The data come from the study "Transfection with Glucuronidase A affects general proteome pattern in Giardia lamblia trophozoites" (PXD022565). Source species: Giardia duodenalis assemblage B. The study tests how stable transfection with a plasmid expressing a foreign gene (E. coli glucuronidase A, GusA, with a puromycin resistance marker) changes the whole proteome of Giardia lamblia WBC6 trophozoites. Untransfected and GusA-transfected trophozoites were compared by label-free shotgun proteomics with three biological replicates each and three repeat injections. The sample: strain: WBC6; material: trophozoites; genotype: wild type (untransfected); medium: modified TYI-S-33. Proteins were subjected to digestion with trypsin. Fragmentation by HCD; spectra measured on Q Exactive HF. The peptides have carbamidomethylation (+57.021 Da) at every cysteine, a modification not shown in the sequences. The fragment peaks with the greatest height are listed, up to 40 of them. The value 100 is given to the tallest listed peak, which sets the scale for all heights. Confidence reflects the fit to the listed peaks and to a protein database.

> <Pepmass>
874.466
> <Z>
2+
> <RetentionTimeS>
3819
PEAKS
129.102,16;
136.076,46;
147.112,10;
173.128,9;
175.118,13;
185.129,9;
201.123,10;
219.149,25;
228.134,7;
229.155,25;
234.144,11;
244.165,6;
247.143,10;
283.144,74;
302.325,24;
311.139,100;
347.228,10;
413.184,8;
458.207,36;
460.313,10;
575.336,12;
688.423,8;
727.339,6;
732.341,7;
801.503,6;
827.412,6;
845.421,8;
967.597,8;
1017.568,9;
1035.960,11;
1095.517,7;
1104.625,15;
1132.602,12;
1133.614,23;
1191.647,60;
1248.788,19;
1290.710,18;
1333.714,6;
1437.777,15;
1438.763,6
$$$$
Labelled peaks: 147.112: y1 +K; 234.144: y2 +S; 347.228: y3 +L; 460.313: y4 +I; 575.336: y5 +D; 688.423: y6 +L; 801.503: y7 +L; 1017.568: y9 +TD; 1104.625: y10 +S; 1191.647: y11 +S; 1290.710: y12 +V; 1437.777: y13 +F; 311.139: b2 +FY; 458.207: b3 +F; 129.102: y1-H2O; 283.144: a2; 173.128: internal-LS-CO; 201.123: internal-LS; 219.149: internal-FV-CO; 247.143: internal-FV; 136.076: imm Y
Call: FYFVSSTDLLDILSK, probability 90%
Formula: C83H126N16O25 | Intensity explained: 71% | Backbone bonds with an ion: 12 of 14 | Source protein: Dynein heavy chain (QR46_4631, A0A132NMZ3) | Position in protein: 1935-1949 | Organism: Giardia duodenalis | Observed mass: 1746.917 Da